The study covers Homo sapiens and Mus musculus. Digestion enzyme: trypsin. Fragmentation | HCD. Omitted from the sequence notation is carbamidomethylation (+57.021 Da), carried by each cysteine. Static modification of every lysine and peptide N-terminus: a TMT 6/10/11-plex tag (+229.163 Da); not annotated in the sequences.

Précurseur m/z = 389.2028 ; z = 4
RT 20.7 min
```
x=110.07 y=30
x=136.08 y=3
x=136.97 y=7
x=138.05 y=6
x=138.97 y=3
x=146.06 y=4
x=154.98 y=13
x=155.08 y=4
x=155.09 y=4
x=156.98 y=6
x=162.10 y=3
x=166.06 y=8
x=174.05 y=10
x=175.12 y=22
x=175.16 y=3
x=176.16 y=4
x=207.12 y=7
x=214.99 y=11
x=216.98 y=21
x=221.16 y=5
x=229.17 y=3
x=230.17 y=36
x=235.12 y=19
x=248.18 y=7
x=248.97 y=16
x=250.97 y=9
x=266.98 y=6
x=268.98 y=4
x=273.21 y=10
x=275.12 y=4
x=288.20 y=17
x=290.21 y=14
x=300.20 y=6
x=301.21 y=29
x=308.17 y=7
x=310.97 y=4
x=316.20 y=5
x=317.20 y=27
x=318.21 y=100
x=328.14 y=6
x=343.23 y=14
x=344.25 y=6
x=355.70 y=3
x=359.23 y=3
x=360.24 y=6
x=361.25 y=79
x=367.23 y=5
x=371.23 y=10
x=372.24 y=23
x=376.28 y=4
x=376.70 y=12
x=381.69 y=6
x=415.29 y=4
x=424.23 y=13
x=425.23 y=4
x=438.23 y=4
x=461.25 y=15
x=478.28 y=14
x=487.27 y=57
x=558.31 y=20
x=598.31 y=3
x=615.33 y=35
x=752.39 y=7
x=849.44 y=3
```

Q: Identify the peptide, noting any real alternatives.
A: AADAM[Oxidation]PHHW[Trp->Kynurenin]IR - 90%

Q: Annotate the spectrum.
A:
- 487.27: b3
- 230.17: tag ion
- 615.33: y4
- 110.07: imm H
- 301.21: b1
- 372.24: b2
- 175.12: y1
- 558.31: b4
- 288.20: y2
- 461.25: y3-NH3
- 478.28: y3
- 376.70: y5 2+
- 273.21: a1
- 308.17: y4 2+
- 752.39: y5
- 344.25: a2
- 425.23: y6 2+
- 598.31: y4-NH3
- 849.44: y6